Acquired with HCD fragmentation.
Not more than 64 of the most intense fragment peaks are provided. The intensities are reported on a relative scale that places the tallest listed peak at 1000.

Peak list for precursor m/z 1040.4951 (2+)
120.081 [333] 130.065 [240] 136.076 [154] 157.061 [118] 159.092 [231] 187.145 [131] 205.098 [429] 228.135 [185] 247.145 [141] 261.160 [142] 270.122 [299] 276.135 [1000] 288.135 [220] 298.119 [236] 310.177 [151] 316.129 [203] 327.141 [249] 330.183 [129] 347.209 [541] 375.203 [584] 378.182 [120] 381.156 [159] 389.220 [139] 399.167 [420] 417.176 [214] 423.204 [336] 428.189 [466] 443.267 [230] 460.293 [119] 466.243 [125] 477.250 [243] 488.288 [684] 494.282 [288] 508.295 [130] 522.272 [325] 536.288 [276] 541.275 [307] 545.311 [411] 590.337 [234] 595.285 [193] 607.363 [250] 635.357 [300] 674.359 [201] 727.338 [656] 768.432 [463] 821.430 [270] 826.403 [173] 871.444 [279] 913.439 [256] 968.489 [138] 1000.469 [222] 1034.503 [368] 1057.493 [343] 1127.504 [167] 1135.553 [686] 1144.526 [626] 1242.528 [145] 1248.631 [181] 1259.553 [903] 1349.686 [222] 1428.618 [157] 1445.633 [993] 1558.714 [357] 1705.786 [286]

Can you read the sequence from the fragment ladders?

The precursor ion at m/z 1040.4951 carries charge 2+, so its neutral mass is 2078.976 Da.

Stepping through the y ions from the C-terminus, beginning from water plus a proton (19.018):
y2 270.122: +251.104 = a gap that may be H + N (this step gives no order)
y3 327.141: +57.019 = G
y4 428.189: +101.048 = T
y5 541.275: +113.086 = L/I
y? 727.338: +186.063 = a gap that may be W, or A + D, or E + G (this step gives no order)
y? 826.403: +99.065 = V
y? 913.439: +87.036 = S
y? 1000.469: +87.030 = S
y? 1057.493: +57.024 = G
y? 1144.526: +87.033 = S
y? 1259.553: +115.027 = D
y? 1445.633: +186.080 = W
y? 1558.714: +113.081 = L/I
y? 1705.786: +147.072 = F
Subtracting the last y ion from MH+: 374.20 = a stretch of undetermined residues

b series (read from the N-terminus; start 1.007, a proton):
b2 205.098: +204.091 = a gap that may be F + G (this step gives no order)
b3 276.135: +71.037 = A
b4 375.203: +99.068 = V
b5 522.272: +147.069 = F
b6 635.357: +113.085 = L/I
b7 821.430: +186.073 = W

Result: [gap 204.091]AVFLWDSGSSV[gap 186.063]LTG[gap 251.104], incomplete where a mass is shown. Read L as L or I.

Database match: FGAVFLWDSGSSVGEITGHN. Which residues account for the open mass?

The gap of 204.091 is FG, calculated 204.090.
The gap of 186.063 is GE, calculated 186.064.
The gap of 251.104 is HN, calculated 251.102.
The whole peptide comes to 2078.970 Da, against 2078.976 measured.

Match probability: 0.99
Matched peaks:
- 270.12: y2
- 327.14: y3
- 428.19: y4
- 541.28: y5
- 727.34: y7
- 826.40: y8
- 913.44: y9
- 1000.47: y10
- 1057.49: y11
- 1144.53: y12
- 1259.55: y13
- 1445.63: y14
- 1558.71: y15
- 1705.79: y16
- 205.10: b2
- 276.14: b3
- 375.20: b4
- 522.27: b5
- 635.36: b6
- 821.43: b7
- 1127.50: y12-NH3
- 1242.53: y13-NH3
- 1428.62: y14-NH3
- 347.21: a4
- 607.36: a6
- 228.14: internal GAV
- 247.15: internal VF
- 261.16: internal FL
- 120.08: imm(F)
- 159.09: imm(W)